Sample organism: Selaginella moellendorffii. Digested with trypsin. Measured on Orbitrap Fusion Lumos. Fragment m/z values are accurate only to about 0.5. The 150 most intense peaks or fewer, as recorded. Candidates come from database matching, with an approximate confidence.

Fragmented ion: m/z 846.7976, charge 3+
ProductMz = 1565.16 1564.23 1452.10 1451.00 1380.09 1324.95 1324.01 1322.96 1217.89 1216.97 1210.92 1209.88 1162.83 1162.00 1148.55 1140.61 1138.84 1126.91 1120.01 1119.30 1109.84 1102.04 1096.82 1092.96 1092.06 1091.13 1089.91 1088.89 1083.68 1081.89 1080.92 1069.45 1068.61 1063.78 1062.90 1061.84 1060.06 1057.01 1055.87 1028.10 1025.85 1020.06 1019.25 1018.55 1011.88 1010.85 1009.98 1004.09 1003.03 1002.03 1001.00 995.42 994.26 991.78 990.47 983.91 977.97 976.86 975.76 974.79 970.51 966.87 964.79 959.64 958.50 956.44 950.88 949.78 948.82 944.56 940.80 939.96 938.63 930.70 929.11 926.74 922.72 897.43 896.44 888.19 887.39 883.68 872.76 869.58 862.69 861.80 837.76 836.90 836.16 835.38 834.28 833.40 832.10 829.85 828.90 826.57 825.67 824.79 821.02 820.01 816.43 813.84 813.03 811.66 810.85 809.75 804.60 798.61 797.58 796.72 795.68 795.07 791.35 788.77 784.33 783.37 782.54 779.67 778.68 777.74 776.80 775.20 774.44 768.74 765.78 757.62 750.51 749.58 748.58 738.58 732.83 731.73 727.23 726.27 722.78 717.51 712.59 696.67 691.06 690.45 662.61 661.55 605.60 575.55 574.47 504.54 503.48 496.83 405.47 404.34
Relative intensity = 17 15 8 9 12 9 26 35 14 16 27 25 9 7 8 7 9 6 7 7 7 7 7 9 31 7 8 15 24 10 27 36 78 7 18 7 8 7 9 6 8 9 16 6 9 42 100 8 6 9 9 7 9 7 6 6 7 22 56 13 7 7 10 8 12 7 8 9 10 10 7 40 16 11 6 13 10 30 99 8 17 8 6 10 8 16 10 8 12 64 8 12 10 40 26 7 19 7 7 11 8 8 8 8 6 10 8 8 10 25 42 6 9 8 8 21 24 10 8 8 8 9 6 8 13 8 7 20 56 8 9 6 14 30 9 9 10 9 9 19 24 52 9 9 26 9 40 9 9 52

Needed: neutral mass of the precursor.
It is 2537.371 Da, since (m/z − 1.00728) × 3 gives that value.

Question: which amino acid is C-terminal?
The residue is arginine (R).

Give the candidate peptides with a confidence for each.
QDLPELVTLAEIGAINLSSAVTQR
Estimated confidence: very high

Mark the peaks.
  404.34 y3
  503.48 y4
  574.47 y5
  661.55 y6
  748.58 y7
  861.80 y8
  975.76 y9
  1088.89 y10
  1216.97 y12
  765.78 y15++
  872.76 y17++
  1092.06 y21++
  1148.55 y22++
  696.67 b6
  795.68 b7
  1080.92 b10
  1209.88 b11
  1322.96 b12
  1380.09 b13
  1451.00 b14
  726.27 b14++
  1564.23 b15
  782.54 b15++
  896.44 b17++
  939.96 b18++
  991.78 b9-H2O
  1009.98 b20-H2O++ or b9
  405.47 y3 isotope
  504.54 y4 isotope
  575.55 y5 isotope
  662.61 y6 isotope
  749.58 y7 isotope
  796.72 b7 isotope
  862.69 y8 isotope
  976.86 y9 isotope
  1081.89 b10 isotope
  1089.91 y10 isotope
  1217.89 y12 isotope
  1324.01 b12 isotope
  1452.10 b14 isotope
  1565.16 b15 isotope